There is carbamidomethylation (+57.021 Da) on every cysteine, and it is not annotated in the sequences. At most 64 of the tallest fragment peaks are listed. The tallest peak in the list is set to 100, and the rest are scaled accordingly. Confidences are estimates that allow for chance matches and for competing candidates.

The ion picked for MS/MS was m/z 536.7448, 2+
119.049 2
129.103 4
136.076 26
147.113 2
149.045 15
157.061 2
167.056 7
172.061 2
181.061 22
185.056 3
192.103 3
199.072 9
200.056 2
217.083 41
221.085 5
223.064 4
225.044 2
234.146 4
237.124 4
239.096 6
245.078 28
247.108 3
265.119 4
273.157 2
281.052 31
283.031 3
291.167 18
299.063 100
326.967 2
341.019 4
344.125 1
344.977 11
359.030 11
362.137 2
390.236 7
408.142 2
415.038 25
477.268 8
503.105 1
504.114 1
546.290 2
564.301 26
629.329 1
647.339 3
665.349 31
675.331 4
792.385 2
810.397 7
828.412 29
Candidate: DEYTSSVGSK (near certain, 99%)
Bond coverage: 8 of 9; Species: Homo sapiens; Observed mass: 1071.475 Da; Stretches of unproven order: D1-E2
Annotation:
mz,ion
147.113,y1
234.146,y2
291.167,y3
390.236,y4
477.268,y5
564.301,y6
665.349,y7
828.412,y8
245.078,b2
408.142,b3
129.103,y1-H2O
273.157,y3-H2O
546.290,y6-H2O
647.339,y7-H2O
810.397,y8-H2O
217.083,a2
237.124,int(YT-CO)
247.108,int(YT-H2O)
265.119,int(YT)
136.076,imm. Y

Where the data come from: Sample: Homo sapiens. Fragment ions were generated by HCD.